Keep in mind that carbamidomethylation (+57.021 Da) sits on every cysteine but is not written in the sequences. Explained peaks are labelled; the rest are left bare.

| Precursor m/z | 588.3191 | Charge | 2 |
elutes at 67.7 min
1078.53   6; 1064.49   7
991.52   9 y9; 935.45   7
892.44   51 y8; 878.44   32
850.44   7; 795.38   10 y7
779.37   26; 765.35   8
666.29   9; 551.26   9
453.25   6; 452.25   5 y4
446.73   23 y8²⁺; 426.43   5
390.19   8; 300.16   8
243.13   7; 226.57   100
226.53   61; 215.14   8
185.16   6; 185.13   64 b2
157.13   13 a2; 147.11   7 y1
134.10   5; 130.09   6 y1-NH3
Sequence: IAVPDDITGFK
Confidence: 0.99
Not ruled out: none in contention
Modified residues: none; Molecular formula: C54H86N12O17; Mass error: +0.2 ppm; Explained intensity: 37%; Bond coverage: 5 of 10; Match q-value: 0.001; Source protein: Periplasmic component of amino acid ABC-type transporter/signal transduction system (Ferpe_1931, H9UEN7); Protein positions: 392-402; Taxon: Fervidobacterium pennivorans; Precursor neutral mass: 1174.624 Da; Order not fixed by the main ion series: I1-A2, D5-I7, T8-F10

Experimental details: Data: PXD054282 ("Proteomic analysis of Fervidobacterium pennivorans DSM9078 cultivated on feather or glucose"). The sample analysed here came from Fervidobacterium pennivorans DSM 9078. Recorded for this sample: strain: DSM 9078; genome: CP003260. Digest: trypsin. The experiment used Orbitrap Exploris 480 as its mass spectrometer.